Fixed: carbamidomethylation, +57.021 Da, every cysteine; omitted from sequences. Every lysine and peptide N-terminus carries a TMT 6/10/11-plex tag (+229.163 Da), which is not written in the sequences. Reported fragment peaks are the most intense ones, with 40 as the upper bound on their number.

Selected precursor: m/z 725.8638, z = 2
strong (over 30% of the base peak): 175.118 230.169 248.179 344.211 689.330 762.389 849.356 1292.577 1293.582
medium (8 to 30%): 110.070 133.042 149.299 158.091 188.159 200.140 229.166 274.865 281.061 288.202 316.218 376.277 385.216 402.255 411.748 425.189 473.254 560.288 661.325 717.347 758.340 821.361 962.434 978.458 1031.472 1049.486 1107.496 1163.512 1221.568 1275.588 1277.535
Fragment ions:
* 133.042 = Imm-C(cam)
* 158.091 = y1-17
* 175.118 = y1
* 230.169 = whole tag
* 288.202 = y2
* 316.218 = a1
* 344.211 = b1
* 385.216 = y3-17
* 473.254 = b2
* 560.288 = b3
* 689.330 = b4
* 717.347 = precursor-17^2
* 762.389 = y6
* 821.361 = a5
* 849.356 = b5
* 962.434 = b6
* 978.458 = y8
* 1031.472 = b7-18
* 1107.496 = y9
* 1163.512 = b8
First choice: NESECLSNIR - secure, 99%
Elemental formula: C55[13C]4H100N17[15N]O22S | Calculated mass: 1449.7085 Da | Precursor mass error: +3.1 ppm | Explained intensity: 57% | Cleavages seen: 8 of 9 | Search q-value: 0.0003 | Protein: Rho guanine nucleotide exchange factor 7 (Arhgef7, Q9ES28) | Position in protein: 62-71

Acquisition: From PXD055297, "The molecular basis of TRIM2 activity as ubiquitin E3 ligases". Species in the dataset: Homo sapiens and Mus musculus. Conditions of this sample: method: TMT isobaric labelling, high pH reversed-phase fractionation, nanoLC-MS/MS DDA; fraction: fraction 3. Digestion: trypsin. Tandem mass spectra were obtained by HCD.